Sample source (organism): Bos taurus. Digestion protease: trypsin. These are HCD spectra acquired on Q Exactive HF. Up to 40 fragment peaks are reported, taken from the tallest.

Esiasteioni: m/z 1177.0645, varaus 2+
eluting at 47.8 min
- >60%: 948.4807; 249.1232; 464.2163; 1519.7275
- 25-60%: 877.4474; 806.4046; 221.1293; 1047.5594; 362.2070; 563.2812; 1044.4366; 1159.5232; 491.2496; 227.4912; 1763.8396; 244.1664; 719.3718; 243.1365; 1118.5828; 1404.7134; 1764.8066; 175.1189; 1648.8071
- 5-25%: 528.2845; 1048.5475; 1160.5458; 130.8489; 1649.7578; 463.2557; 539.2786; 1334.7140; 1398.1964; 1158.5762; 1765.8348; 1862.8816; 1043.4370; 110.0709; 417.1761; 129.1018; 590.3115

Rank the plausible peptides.
TFLEVDEN[Deamidated]GTQAVAASGVVGMEK (98%)

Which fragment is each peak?
y4 at 464.2163, y5 at 563.2812, y7 at 719.3718, y8 at 806.4046, y9 at 877.4474, y10 at 948.4807, y11 at 1047.5594, y12 at 1118.5828, y15 at 1404.7134, y16 at 1519.7275, y17 at 1648.8071, y18 at 1763.8396, y19 at 1862.8816, b2 at 249.1232, b3 at 362.2070, b4 at 491.2496, b5 at 590.3115, y1-H2O at 129.1018, a2 at 221.1293, a4 at 463.2557

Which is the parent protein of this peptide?
Serpin family B member 12 (SERPINB12, E1BDF5), residues 368 to 390.

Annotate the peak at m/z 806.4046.
The peak at m/z 806.4046 is assigned to y8, which represents the last 8 residues (SGVVGMEK), charge 1+.